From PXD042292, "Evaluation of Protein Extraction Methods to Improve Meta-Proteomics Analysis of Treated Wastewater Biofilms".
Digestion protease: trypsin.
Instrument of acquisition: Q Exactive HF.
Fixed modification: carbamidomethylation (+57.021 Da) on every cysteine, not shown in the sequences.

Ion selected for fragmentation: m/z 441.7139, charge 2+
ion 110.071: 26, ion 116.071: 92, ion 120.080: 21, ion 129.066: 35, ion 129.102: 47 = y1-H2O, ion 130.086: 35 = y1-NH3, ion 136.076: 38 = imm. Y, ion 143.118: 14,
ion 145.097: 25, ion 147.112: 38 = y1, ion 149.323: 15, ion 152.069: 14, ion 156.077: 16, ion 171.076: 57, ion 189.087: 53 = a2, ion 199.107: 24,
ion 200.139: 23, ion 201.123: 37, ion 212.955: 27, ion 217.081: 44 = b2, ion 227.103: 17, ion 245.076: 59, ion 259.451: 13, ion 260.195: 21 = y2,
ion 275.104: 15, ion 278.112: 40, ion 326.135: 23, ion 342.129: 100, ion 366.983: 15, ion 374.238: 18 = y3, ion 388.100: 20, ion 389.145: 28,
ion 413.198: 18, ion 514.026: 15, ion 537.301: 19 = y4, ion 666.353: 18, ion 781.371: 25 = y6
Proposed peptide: TDEYNIK
Reliability: high, 99%
Mods: none; Error: +0.2 ppm; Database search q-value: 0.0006; Protein: Nickel/cobalt homeostasis protein RcnB (rcnB, P64534); Residues: 61-67; Neutral mass: 881.413 Da; Order not shown by the fragments: none